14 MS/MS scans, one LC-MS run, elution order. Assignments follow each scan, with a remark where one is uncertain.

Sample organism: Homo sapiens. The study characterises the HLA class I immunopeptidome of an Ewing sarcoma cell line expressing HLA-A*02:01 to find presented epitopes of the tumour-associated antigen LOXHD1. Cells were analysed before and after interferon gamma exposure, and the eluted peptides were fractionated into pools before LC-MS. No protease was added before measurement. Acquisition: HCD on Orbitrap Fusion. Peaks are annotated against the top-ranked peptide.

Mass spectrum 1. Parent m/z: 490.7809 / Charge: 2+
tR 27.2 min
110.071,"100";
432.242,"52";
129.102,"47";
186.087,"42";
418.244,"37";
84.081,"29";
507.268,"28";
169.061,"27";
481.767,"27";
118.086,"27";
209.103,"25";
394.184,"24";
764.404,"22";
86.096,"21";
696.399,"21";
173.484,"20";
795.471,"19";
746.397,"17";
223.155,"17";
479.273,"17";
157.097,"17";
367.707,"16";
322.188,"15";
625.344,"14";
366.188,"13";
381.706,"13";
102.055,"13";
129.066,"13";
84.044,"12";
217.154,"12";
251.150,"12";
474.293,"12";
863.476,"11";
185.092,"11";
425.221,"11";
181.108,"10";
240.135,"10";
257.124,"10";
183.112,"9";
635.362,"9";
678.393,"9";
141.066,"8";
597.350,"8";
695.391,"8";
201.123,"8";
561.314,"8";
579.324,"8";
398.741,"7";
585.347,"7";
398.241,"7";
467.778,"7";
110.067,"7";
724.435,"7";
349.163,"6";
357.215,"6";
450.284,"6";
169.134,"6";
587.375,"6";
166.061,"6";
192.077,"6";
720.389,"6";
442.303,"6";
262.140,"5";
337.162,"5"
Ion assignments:
- y1 +V, 118.09
- y2 +V, 217.15
- y4 +KE, 474.29
- y5 +I, 587.38
- y6 +H, 724.44
- y7 +A, 795.47
- y7^2+, 398.24
- b2 +GQ, 186.09
- b3 +A, 257.12
- b4 +H, 394.18
- b5 +I, 507.27
- b6 +K, 635.36
- b7 +E, 764.40
- b8 +V, 863.48
- b8^2+, 432.24
- b2-NH3, 169.06
- b7-H2O, 746.40
- a4, 366.19
- a5, 479.27
- internal AH-CO, 181.11
- internal AH, 209.10
- internal HI-CO, 223.16
- internal HI, 251.15
- internal AHI, 322.19
- internal QAH, 337.16
- internal KEV, 357.22
- internal AHIK, 450.28
- E-H2O immonium, 84.04
- K-NH3 immonium, 84.08
- L/I immonium, 86.10
- E immonium, 102.06
- H immonium, 110.07
Leading candidate: GQAHIKEVV
Probability: 99%
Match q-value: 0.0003
Neutral mass: 979.547 Da
Residues the ladder does not order: G1-Q2

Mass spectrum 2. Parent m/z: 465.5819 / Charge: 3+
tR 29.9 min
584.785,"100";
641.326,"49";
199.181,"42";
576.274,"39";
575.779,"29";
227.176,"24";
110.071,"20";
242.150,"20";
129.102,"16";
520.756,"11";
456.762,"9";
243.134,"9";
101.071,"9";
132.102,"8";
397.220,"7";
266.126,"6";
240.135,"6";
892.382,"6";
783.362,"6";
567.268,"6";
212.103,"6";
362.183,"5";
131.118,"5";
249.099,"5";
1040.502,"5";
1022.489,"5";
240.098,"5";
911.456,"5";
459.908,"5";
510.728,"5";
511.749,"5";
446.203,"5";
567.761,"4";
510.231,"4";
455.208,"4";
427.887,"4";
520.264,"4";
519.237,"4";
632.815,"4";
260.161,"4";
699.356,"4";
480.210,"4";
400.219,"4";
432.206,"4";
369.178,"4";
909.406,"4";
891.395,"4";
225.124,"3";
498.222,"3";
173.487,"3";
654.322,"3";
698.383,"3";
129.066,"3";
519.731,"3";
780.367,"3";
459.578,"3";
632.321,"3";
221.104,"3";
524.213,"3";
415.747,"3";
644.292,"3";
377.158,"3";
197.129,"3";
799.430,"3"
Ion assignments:
- y1 +L, 132.10
- y2 +Q, 260.16
- y3 +H, 397.22
- y5 +EQ, 654.32
- y6 +E, 783.36
- y7 +K, 911.46
- y8 +E, 1040.50
- y8^2+, 520.76
- y9^2+ +Q, 584.79
- y10^2+ +L, 641.33
- y10^3+, 427.89
- b2 +IL, 227.18
- b10^2+, 632.32
- y2-H2O, 242.15
- y2-NH3, 243.13
- y8-H2O, 1022.49
- y8-H2O^2+, 511.75
- y9-H2O^2+, 575.78
- y9-NH3^2+, 576.27
- y10-NH3^2+, 632.82
- a2, 199.18
- precursor-H2O^3+, 459.58
- precursor-NH3^3+, 459.91
- internal QH, 266.13
- internal EEQH, 524.21
- Q immonium, 101.07
- H immonium, 110.07
Leading candidate: ILQEKEEQHQL
Probability: 99%
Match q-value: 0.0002
Neutral mass: 1393.724 Da
Residues the ladder does not order: E7-Q8

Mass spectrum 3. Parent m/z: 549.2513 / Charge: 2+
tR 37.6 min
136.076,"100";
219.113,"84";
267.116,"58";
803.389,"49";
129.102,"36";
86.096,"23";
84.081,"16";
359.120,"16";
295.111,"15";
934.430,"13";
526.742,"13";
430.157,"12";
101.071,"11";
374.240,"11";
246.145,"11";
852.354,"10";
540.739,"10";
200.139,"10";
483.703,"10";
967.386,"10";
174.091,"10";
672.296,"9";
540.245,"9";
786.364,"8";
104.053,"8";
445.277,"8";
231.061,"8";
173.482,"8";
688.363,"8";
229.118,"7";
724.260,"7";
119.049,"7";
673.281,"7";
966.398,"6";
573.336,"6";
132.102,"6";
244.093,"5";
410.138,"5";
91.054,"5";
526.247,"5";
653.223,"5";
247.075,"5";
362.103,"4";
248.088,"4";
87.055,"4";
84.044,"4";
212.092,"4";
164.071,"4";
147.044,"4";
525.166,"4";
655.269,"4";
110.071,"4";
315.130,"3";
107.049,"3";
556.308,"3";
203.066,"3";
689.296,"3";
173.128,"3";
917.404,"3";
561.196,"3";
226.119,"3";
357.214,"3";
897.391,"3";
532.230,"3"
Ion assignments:
- y1 +L, 132.10
- y2 +N, 246.15
- y3 +K, 374.24
- y4 +A, 445.28
- y5 +Q, 573.34
- y6 +D, 688.36
- y7 +D, 803.39
- y8 +M, 934.43
- b2 +YM, 295.11
- b3 +D, 410.14
- b4 +D, 525.17
- b5 +Q, 653.22
- b6 +A, 724.26
- b7 +K, 852.35
- b8 +N, 966.40
- b8^2+, 483.70
- y2-NH3, 229.12
- y3-NH3, 357.21
- y5-NH3, 556.31
- y7-NH3, 786.36
- y8-NH3, 917.40
- a2, 267.12
- precursor-H2O^2+, 540.25
- precursor-NH3^2+, 540.74
- internal AK, 200.14
- internal DD-CO, 203.07
- internal DD, 231.06
- internal DQ, 244.09
- internal MD, 247.08
- internal DQA, 315.13
- internal DDQ, 359.12
- internal MDD, 362.10
- internal DDQA, 430.16
- Q-NH3 immonium, 84.04
- K-NH3 immonium, 84.08
- L/I immonium, 86.10
- N immonium, 87.06
- Q immonium, 101.07
- M immonium, 104.05
- Y immonium, 136.08
Leading candidate: YMDDQAKNL
Probability: 99%
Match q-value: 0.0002
Neutral mass: 1096.488 Da
Residues the ladder does not order: none

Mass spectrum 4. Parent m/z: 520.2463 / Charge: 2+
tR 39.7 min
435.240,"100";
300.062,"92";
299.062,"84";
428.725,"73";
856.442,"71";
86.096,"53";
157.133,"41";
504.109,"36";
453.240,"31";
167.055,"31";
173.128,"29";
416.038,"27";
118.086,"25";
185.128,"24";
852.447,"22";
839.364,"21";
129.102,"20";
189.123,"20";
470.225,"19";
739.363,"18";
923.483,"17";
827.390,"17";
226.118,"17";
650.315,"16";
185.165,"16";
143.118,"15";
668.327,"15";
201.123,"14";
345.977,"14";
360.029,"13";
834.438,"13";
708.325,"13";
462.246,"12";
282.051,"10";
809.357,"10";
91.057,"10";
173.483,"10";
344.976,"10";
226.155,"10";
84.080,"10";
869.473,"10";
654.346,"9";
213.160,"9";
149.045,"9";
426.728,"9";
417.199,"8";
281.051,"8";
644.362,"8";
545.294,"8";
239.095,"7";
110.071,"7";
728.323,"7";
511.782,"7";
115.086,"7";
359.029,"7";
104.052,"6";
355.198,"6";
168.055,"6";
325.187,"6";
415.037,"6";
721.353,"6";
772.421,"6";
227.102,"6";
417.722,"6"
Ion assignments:
- y1 +V, 118.09
- y6, 708.33
- y7 +M, 839.36
- b2 +SL, 201.12
- a2, 173.13
- K-NH3 immonium, 84.08
- L/I immonium, 86.10
- M immonium, 104.05
Leading candidate: SLMAEM(+15.99)DKV
Probability: 90%
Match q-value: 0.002
Neutral mass: 1038.478 Da
Residues the ladder does not order: S1-L2, A4-K8
Apparently also in the isolation window: ALPKEDPTAV (2+), giving b2 185.13, y2 189.12, b6 654.35, b8 852.45, y8 856.44, b9 923.48

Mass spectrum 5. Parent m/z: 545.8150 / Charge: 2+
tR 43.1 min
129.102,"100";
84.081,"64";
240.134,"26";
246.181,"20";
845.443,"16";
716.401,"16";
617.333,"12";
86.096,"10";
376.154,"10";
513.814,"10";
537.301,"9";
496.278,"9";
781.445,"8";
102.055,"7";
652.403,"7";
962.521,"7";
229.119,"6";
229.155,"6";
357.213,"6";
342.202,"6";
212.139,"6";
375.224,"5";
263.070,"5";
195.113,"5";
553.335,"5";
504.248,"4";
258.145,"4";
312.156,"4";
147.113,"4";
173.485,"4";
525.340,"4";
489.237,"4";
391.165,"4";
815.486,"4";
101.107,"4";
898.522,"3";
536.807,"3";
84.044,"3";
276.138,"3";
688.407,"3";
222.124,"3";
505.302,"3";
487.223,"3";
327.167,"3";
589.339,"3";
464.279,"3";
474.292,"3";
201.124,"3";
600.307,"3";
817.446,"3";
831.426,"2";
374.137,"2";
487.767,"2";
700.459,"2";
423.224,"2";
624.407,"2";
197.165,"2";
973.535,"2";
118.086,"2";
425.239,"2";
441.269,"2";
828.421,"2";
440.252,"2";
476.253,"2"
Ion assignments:
- y1 +V, 118.09
- y2 +K, 246.18
- y3 +E, 375.22
- y4 +V, 474.29
- y6 +LL, 700.46
- y7 +D, 815.49
- y8 +M(+15.99), 962.52
- b2 +KM(+15.99), 276.14
- b3 +D, 391.17
- b4 +L, 504.25
- b5 +L, 617.33
- b6 +V, 716.40
- b7 +E, 845.44
- b7^2+, 423.22
- b8 +K, 973.54
- y2-NH3, 229.16
- y3-H2O, 357.21
- y8-CH4SO, 898.52
- b2-CH4SO, 212.14
- b3-CH4SO, 327.17
- b3-NH3, 374.14
- b4-CH4SO, 440.25
- b4-NH3, 487.22
- b5-CH4SO, 553.34
- b5-NH3, 600.31
- b6-CH4SO, 652.40
- b7-CH4SO, 781.45
- b7-NH3, 828.42
- a1, 101.11
- a4, 476.25
- a5, 589.34
- a6, 688.41
- a7, 817.45
- precursor-CH4SO^2+, 513.81
- precursor-H2O^2+, 536.81
- precursor-NH3^2+, 537.30
- internal DLL, 342.20
- internal M(+15.99)DL, 376.15
- internal DLLV, 441.27
- internal M(+15.99)DLL, 489.24
- E-H2O immonium, 84.04
- K-NH3 immonium, 84.08
- L/I immonium, 86.10
- E immonium, 102.06
Leading candidate: KM(+15.99)DLLVEKV
Probability: 99%
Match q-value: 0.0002
Neutral mass: 1089.615 Da
Residues the ladder does not order: none

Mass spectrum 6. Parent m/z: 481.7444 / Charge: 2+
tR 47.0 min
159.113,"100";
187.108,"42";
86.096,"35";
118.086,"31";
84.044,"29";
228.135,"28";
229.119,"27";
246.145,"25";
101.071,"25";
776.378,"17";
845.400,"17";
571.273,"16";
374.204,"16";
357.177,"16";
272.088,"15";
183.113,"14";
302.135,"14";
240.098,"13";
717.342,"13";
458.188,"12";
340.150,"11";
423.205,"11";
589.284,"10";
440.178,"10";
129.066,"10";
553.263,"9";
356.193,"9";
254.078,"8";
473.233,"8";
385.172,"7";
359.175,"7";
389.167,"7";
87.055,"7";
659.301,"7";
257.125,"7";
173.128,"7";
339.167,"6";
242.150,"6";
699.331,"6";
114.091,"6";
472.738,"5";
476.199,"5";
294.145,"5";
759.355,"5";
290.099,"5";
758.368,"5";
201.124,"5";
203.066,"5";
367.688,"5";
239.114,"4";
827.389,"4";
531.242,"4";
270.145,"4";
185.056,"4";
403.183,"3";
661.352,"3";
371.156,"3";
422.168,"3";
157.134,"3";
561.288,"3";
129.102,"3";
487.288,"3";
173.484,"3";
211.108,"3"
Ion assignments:
- y1 +V, 118.09
- y2 +Q, 246.15
- y3 +Q, 374.20
- y4 +I, 487.29
- y6 +SS, 661.35
- y7 +D, 776.38
- b2 +SV, 187.11
- b3 +D, 302.14
- b4 +S, 389.17
- b5 +S, 476.20
- b6 +I, 589.28
- b7 +Q, 717.34
- b8 +Q, 845.40
- y2-H2O, 228.14
- y2-NH3, 229.12
- y3-H2O, 356.19
- y3-NH3, 357.18
- y7-H2O, 758.37
- y7-NH3, 759.36
- b4-H2O, 371.16
- b5-H2O, 458.19
- b6-H2O, 571.27
- b7-H2O, 699.33
- b8-H2O, 827.39
- a2, 159.11
- a6, 561.29
- precursor-H2O^2+, 472.74
- precursor-NH3^2+, 473.23
- internal SI-CO, 173.13
- internal SI-H2O, 183.11
- internal DS-H2O, 185.06
- internal SI, 201.12
- internal DS, 203.07
- internal IQ, 242.15
- internal QQ, 257.13
- internal DSS-H2O, 272.09
- internal DSS, 290.10
- internal DSSI, 403.18
- Q-NH3 immonium, 84.04
- L/I immonium, 86.10
- Q immonium, 101.07
Leading candidate: SVDSSIQQV
Probability: 99%
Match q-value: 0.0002
Neutral mass: 961.474 Da
Residues the ladder does not order: S1-V2

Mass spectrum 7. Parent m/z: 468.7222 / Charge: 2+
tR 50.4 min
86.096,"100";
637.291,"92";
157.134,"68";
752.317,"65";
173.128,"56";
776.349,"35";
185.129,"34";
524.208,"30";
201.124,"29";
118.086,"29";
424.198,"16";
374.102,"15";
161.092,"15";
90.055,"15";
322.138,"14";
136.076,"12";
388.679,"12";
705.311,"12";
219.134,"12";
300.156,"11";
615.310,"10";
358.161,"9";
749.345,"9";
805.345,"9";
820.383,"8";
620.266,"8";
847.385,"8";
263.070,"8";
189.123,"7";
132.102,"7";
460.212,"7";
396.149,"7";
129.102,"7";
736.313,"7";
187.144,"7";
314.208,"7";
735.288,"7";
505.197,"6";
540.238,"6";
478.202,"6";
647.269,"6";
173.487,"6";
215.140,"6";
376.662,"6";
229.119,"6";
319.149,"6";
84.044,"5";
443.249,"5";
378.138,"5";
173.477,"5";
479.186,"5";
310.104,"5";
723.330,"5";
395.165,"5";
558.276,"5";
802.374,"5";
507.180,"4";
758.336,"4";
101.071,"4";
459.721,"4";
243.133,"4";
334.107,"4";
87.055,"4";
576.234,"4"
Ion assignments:
- y1 +A, 90.06
- y2 +A, 161.09
- y7, 736.31
- b2 +SL, 201.12
- b3 +I, 314.21
- b4 +E, 443.25
- b5 +D, 558.28
- b6 +M(+15.99), 705.31
- b7 +A, 776.35
- b8 +A, 847.39
- b7-H2O, 758.34
- a2, 173.13
- precursor-NH3^2+, 460.21
- internal DM(+15.99)A, 334.11
- internal IED, 358.16
- internal IEDM(+15.99), 505.20
- E-H2O immonium, 84.04
- L/I immonium, 86.10
Leading candidate: SLIEDM(+15.99)AAA
Probability: 99%
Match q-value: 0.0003
Neutral mass: 935.430 Da
Residues the ladder does not order: S1-L2

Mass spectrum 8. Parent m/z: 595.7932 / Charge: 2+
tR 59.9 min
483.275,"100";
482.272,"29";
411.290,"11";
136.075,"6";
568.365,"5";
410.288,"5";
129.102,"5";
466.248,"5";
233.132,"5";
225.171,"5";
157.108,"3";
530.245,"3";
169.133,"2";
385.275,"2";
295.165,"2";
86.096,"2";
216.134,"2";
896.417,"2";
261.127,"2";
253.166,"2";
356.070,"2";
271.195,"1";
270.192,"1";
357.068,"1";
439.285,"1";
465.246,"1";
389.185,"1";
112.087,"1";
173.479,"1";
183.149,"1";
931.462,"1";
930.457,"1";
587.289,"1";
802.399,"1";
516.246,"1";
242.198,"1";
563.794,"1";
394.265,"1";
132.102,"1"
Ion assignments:
- y1 +L, 132.10
- y2 +Y, 295.17
- y6, 802.40
- y7 +Q, 930.46
- b2 +M(+15.99)L, 261.13
- b3 +Q, 389.19
- b7, 896.42
- b8^2+ +Y, 530.25
- a2, 233.13
- precursor-CH4SO^2+, 563.79
- L/I immonium, 86.10
- Y immonium, 136.08
- y7 iso1, 931.46
Leading candidate: M(+15.99)LQEYSKYL
Probability: 90%
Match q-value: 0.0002
Neutral mass: 1189.572 Da
Residues the ladder does not order: M1-L2, E4-K7

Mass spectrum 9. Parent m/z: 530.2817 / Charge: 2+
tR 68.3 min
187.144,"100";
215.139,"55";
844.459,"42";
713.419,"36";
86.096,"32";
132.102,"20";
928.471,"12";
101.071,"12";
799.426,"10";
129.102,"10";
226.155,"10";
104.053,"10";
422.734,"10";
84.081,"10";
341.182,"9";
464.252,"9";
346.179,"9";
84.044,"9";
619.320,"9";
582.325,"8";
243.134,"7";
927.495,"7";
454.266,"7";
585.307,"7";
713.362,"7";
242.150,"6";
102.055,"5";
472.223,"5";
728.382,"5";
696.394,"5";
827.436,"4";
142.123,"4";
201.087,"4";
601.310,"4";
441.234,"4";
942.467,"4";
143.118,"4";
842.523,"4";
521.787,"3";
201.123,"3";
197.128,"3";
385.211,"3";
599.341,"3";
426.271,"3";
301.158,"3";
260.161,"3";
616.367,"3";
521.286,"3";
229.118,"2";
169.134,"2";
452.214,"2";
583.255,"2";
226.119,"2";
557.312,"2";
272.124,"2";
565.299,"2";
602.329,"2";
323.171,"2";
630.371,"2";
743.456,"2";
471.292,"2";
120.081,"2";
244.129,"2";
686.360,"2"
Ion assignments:
- y1 +L, 132.10
- b5, 599.34
- b6 +E, 728.38
- b7 +A, 799.43
- b8 +E, 928.47
- y2-H2O, 243.13
- E-H2O immonium, 84.04
- K-NH3 immonium, 84.08
- L/I immonium, 86.10
- E immonium, 102.06
Leading candidate: KLEDLEAEL
Probability: 75%
Neutral mass: 1058.549 Da
Apparently also in the isolation window: TIMPKDIQL (2+), giving b2 215.14, y2 260.16, b3 346.18, y5 616.37, b6 686.36, y6 713.42, y7 844.46, b8 927.50

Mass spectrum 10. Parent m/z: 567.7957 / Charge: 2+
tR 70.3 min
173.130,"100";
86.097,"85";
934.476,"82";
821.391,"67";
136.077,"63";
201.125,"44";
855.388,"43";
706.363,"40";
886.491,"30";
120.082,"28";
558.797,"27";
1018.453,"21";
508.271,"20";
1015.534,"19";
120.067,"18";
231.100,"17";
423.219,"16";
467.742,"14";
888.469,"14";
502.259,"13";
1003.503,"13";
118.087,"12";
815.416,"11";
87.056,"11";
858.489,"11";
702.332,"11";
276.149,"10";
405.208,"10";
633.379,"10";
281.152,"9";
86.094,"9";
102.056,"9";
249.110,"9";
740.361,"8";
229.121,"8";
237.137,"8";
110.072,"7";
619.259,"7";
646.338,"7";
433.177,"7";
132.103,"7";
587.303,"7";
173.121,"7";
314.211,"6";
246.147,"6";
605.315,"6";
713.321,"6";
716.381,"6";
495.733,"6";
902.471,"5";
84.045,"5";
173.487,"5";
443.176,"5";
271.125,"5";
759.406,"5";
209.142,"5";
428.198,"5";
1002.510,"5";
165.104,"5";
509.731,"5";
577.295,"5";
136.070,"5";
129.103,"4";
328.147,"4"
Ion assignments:
- y1 +T, 120.07
- y2 +E, 249.11
- y6, 706.36
- y7 +D, 821.39
- y8 +I, 934.48
- y8^2+, 467.74
- b2 +SL, 201.13
- b3 +I, 314.21
- b6 +DMR, 716.38
- b8 +GI, 886.49
- b9 +E, 1015.53
- b9^2+, 508.27
- y1-H2O, 102.06
- y2-H2O, 231.10
- a2, 173.13
- precursor-H2O^2+, 558.80
- internal ID, 229.12
- E-H2O immonium, 84.05
- L/I immonium, 86.10
Leading candidate: SLIDMRGIET
Probability: 99%
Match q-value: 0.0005
Neutral mass: 1133.577 Da
Residues the ladder does not order: S1-L2, M5-R6, G7-I8
Apparently also in the isolation window: HVWPGYDYV (2+), giving y1 118.09, b2 237.14, y2 281.15, b3 423.22, b5 577.30, y6 713.32, b6 740.36, b7 855.39, b8 1018.45

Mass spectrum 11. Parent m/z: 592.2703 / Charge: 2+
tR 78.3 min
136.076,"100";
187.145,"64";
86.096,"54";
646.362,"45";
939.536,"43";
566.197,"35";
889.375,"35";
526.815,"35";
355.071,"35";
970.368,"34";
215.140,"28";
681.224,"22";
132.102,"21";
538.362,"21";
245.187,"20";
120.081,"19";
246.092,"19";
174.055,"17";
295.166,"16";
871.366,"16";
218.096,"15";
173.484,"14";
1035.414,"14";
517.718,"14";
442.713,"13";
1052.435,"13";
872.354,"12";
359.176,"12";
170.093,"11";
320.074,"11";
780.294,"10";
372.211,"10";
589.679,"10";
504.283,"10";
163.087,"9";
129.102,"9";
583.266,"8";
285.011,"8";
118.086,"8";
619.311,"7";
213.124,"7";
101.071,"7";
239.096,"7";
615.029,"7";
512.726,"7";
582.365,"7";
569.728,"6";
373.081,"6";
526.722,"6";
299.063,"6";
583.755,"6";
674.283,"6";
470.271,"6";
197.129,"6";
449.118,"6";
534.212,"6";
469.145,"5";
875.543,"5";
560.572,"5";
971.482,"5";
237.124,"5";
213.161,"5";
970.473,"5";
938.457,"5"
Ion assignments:
- y1 +L, 132.10
- y2 +Y, 295.17
- y8, 938.46
- b2 +NM, 246.09
- b3 +L, 359.18
- b6 +GEE, 674.28
- b8 +NT, 889.38
- b9 +Y, 1052.44
- b8-H2O, 871.37
- b8-NH3, 872.35
- b9-NH3, 1035.41
- a2, 218.10
- precursor-H2O^2+, 583.27
- precursor-NH3^2+, 583.76
- L/I immonium, 86.10
- Y immonium, 136.08
Leading candidate: NMLGEENTYL
Probability: 99%
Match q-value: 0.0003
Neutral mass: 1182.526 Da
Residues the ladder does not order: N1-M2, G4-E6, N7-T8

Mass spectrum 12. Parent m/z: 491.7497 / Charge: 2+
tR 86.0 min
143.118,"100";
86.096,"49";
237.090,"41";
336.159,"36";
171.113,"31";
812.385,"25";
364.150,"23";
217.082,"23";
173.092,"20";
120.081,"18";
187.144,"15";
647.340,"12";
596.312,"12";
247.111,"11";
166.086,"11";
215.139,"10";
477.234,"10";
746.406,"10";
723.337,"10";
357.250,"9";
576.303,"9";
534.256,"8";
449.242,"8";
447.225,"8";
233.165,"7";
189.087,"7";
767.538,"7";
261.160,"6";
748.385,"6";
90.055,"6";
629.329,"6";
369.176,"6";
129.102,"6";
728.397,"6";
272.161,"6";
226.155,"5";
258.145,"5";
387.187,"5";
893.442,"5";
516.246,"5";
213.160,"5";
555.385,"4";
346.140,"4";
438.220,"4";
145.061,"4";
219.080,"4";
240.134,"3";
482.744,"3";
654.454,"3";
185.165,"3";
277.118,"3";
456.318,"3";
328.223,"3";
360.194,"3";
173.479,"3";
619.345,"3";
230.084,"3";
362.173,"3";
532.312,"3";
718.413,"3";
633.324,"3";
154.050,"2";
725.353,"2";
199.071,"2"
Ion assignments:
- y1 +A, 90.06
- y2 +M(+15.99), 237.09
- y3 +V, 336.16
- y4 +I, 449.24
- y5 +F, 596.31
- y6 +E, 725.35
- y7 +S, 812.39
- b2 +GI, 171.11
- b3 +S, 258.15
- b4 +E, 387.19
- b5 +F, 534.26
- b6 +I, 647.34
- b7 +V, 746.41
- b8 +M(+15.99), 893.44
- y2-CH4SO, 173.09
- y2-H2O, 219.08
- y3-CH4SO, 272.16
- y5-CH4SO, 532.31
- y7-CH4SO, 748.39
- b3-H2O, 240.13
- b4-H2O, 369.18
- b5-H2O, 516.25
- b6-H2O, 629.33
- b7-H2O, 728.40
- a2, 143.12
- a6, 619.35
- a7, 718.41
- precursor-H2O^2+, 482.74
- internal IV-CO, 185.17
- internal SE-CO, 189.09
- internal SE-H2O, 199.07
- internal IV, 213.16
- internal SE, 217.08
- internal FI-CO, 233.17
- internal VM(+15.99), 247.11
- internal FI, 261.16
- internal EF, 277.12
- internal SEF-H2O, 346.14
- internal IVM(+15.99), 360.19
- internal SEF, 364.15
- internal ISEF, 477.23
- L/I immonium, 86.10
- F immonium, 120.08
Leading candidate: GISEFIVM(+15.99)A
Probability: 99%
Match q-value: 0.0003
Neutral mass: 981.485 Da
Residues the ladder does not order: G1-I2

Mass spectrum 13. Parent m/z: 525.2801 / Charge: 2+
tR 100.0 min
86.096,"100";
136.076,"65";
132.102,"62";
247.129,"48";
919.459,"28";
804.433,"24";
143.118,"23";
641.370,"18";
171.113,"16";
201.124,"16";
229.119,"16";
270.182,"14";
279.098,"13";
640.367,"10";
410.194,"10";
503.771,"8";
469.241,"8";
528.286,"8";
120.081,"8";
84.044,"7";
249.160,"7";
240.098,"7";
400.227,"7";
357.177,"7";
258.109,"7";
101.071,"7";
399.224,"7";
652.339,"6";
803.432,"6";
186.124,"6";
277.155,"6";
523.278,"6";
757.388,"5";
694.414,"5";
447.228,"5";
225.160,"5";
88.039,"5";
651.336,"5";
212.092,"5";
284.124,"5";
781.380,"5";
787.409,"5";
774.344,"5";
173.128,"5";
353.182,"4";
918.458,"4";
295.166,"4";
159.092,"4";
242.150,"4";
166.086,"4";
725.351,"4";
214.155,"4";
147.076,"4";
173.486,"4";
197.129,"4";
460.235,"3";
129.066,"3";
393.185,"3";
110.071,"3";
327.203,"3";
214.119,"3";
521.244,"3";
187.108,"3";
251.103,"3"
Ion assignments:
- y1 +L, 132.10
- y2 +D, 247.13
- y3 +Y, 410.19
- y4 +L, 523.28
- y5 +Q, 651.34
- b2 +GL, 171.11
- b3 +V, 270.18
- b4 +E, 399.22
- b6 +QL, 640.37
- b7 +Y, 803.43
- b8 +D, 918.46
- y2-H2O, 229.12
- a2, 143.12
- internal QL-CO, 214.16
- internal EQ-H2O, 240.10
- internal QL, 242.15
- internal LY-CO, 249.16
- internal YD-CO, 251.10
- internal EQ, 258.11
- internal LY, 277.16
- internal YD, 279.10
- internal VEQ, 357.18
- E-H2O immonium, 84.04
- L/I immonium, 86.10
- D immonium, 88.04
- Q immonium, 101.07
- Y immonium, 136.08
Leading candidate: GLVEQLYDL
Probability: 99%
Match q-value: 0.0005
Neutral mass: 1048.546 Da
Residues the ladder does not order: G1-L2

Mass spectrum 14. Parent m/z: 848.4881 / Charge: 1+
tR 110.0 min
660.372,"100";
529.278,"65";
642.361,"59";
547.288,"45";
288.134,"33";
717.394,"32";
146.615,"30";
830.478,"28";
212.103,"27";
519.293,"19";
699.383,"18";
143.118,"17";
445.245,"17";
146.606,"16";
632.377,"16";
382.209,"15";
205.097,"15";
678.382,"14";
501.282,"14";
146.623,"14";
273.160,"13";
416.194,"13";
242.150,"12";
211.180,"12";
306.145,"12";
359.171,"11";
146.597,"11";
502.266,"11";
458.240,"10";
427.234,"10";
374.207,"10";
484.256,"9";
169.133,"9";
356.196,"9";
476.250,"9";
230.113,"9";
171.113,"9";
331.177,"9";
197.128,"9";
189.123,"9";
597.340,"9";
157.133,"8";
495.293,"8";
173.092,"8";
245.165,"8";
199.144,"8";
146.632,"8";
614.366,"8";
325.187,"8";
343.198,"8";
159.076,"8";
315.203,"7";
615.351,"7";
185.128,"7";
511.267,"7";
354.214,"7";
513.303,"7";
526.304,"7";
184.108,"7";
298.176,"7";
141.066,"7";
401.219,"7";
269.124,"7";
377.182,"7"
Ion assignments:
- y2 +GL, 189.12
- y7, 678.38
- b2 +GL, 171.11
- b5 +FGT, 476.25
- b6 +A, 547.29
- b7 +L, 660.37
- b8 +G, 717.39
- y6-H2O, 513.30
- b5-H2O, 458.24
- b6-H2O, 529.28
- b7-H2O, 642.36
- b8-H2O, 699.38
- a2, 143.12
- a6, 519.29
- a7, 632.38
- precursor-H2O, 830.48
- internal GT-H2O, 141.07
- internal AL-CO, 157.13
- internal GT, 159.08
- internal TA, 173.09
- internal AL, 185.13
- internal FG, 205.10
- internal GTA-H2O, 212.10
- internal GTA, 230.11
- internal ALG, 242.15
- internal FGT-H2O, 288.13
- internal FGT, 306.15
- internal GTAL, 343.20
- internal FGTA, 377.18
Leading candidate: GLFGTALGL
Probability: 95%
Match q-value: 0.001
Neutral mass: 847.481 Da
Residues the ladder does not order: G1-L2, F3-T5